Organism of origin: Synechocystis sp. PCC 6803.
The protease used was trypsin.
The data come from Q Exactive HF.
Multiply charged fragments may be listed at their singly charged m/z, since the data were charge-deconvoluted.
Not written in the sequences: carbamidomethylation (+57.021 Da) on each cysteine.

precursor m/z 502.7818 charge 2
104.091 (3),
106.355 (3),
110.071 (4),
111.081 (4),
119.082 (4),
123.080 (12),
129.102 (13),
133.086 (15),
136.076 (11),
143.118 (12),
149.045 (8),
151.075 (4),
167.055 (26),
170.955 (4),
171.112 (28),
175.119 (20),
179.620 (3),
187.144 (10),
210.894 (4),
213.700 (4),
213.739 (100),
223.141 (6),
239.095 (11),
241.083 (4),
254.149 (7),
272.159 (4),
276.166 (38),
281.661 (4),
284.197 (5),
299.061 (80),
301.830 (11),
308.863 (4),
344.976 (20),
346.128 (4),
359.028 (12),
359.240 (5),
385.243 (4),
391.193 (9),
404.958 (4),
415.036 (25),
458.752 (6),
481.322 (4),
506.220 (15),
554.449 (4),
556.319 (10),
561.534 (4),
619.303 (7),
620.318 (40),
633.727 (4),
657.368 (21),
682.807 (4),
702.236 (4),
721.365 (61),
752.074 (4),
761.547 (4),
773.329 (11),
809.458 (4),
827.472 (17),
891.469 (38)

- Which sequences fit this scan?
  IGLTGGM[+15.9949]AIR 0.99

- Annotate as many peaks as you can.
  143.118 a2 | 171.112 b2 | 175.119 y1 | 254.149 internal GLT-H2O | 272.159 internal GLT | 284.197 b3 | 359.240 y3 | 385.243 b4 | 556.319 y6-CH4SO | 620.318 y6 | 657.368 y7-CH4SO | 721.365 y7 | 827.472 y9-CH4SO | 891.469 y9

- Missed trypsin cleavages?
  None present.

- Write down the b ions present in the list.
  b2, b3 and b4.